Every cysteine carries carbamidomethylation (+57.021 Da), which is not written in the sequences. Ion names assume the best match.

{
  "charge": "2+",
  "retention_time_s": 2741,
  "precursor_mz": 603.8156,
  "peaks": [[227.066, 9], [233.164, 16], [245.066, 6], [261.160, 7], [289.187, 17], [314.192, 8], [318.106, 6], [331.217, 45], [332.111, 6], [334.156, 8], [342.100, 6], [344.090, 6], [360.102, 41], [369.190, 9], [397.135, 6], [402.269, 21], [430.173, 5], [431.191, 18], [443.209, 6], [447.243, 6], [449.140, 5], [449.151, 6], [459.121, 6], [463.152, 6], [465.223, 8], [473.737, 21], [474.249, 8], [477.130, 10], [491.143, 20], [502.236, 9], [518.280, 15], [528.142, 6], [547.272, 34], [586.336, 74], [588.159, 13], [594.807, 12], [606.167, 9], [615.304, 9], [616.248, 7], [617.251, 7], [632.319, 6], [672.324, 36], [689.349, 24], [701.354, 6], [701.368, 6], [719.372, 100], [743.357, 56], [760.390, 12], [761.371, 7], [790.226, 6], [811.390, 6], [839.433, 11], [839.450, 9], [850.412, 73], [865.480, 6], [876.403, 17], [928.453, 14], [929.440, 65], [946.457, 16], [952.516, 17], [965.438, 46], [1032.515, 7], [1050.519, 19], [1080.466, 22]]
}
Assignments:
  331.217 y2
  632.319 y4
  689.349 y5
  760.390 y6
  946.457 y7
  473.737 y7^2
  547.272 y8^2
  261.160 b2
  447.243 b3
  518.280 b4
  761.371 b6
  876.403 b7
  1032.515 b8
  314.192 y2-17
  615.304 y4-17
  672.324 y5-17
  928.453 y7-18
  929.440 y7-17
  465.223 y7-17^2
  743.357 b6-18
  233.164 a2
  594.807 p-18^2
  430.173 AGWD internal
Proposed sequence: LFWAGWDRR
Confidence: near certain, 99%
Mods: none
Chemical formula: C58H79N17O12
Calculated mass: 1205.6094 Da
Mass error: +6.0 ppm
Cleavages seen: 8 of 8
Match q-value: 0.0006
Precursor neutral mass: 1205.617 Da
Cleavage: one end was not made by the enzyme
Residues the ladder does not order: none

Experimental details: Taxon: Candidatus Lokiarchaeum ossiferum. Recorded for this sample: material: formaldehyde-crosslinked cell lysate; treatment: anti-Lokiactin antibody pull-down; extract: immunoprecipitation, on-bead digest. Cleavage enzyme: trypsin. The mass spectrometer was timsTOF HT.